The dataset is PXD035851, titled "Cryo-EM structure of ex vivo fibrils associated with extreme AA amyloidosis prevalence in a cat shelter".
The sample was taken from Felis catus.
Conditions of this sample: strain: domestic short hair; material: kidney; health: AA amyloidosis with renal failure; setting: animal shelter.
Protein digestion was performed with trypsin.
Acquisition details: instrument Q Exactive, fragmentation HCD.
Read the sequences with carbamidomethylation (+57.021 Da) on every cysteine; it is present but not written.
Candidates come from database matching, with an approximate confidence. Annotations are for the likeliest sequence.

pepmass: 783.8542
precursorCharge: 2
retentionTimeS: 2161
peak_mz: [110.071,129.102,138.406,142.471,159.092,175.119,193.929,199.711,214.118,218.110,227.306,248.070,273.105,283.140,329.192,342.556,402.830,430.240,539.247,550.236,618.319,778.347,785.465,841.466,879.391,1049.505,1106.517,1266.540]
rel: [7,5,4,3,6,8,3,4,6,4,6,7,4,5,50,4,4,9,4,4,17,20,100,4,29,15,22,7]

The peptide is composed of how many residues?
The peptide is 16 residues long.

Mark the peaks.
175.12 y1
214.12 b3
248.07 int(SC)
283.14 b4-H2O
329.19 y3
430.24 y4
618.32 y6
778.35 y7
879.39 y8
1049.51 y10
1106.52 y11
1266.54 y12

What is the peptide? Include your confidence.
#1 GGVSCGGLTCSTTPGR, secure